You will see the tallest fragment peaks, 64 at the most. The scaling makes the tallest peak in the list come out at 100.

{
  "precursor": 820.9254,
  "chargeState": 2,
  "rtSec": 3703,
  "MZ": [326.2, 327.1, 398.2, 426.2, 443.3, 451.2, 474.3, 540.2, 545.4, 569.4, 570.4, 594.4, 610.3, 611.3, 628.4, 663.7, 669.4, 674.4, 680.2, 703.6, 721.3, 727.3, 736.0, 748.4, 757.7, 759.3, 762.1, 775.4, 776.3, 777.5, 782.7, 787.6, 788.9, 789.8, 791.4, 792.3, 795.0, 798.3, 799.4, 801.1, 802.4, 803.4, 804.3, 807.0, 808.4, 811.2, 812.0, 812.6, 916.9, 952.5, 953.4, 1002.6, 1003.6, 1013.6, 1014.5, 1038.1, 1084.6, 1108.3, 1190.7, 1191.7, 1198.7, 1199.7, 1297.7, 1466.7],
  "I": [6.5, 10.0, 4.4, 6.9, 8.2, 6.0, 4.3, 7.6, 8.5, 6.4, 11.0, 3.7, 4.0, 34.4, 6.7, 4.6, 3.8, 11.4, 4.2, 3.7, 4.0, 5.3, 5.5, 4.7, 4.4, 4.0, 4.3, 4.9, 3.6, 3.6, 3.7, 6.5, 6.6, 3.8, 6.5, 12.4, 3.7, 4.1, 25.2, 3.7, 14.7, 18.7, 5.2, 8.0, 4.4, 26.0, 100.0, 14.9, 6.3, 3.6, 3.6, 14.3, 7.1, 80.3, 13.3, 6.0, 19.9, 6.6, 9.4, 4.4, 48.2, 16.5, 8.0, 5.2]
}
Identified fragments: y3 (474.3); y4 (545.4); y5 (674.4); y6 (787.6); y8 (1013.6); y9 (1084.6); y10 (1198.7); y11 (1297.7); b5 (443.3); b7 (628.4); b14 (1466.7); b4-H2O (326.2); b4-NH3 (327.1); b5-NH3 (426.2); b6-NH3 (540.2); b7-H2O (610.3); b7-NH3 (611.3); p-H2O++ (812.0); y8 isotope (1014.5); y10 isotope (1199.7)
Possible identities:
#1 QSGAVNAPEIEAWLR, 99%
Chemical formula: C72H113N21O23
Bond coverage: 9 of 14
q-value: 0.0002
Species: Acidithiobacillus caldus
Neutral mass: 1639.836 Da

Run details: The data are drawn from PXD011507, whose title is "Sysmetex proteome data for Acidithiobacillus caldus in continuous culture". Sample origin: Acidithiobacillus caldus. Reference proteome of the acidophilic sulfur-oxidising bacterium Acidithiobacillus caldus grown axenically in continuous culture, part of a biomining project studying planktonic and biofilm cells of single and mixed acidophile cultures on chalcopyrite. Acetone-precipitated proteins dissolved in urea/thiourea, reduced with DTT, alkylated with iodoacetamide, digested with LysC then trypsin, desalted on STAGE tips; nano-LC with a 180 min gradient, Orbitrap MS/MS, positive mode, data-dependent acquisition. Peptides were generated by digestion with trypsin. Spectra were recorded on LTQ Orbitrap Elite using CID fragmentation. Fragments were measured at unit resolution, so match them within 0.5 m/z.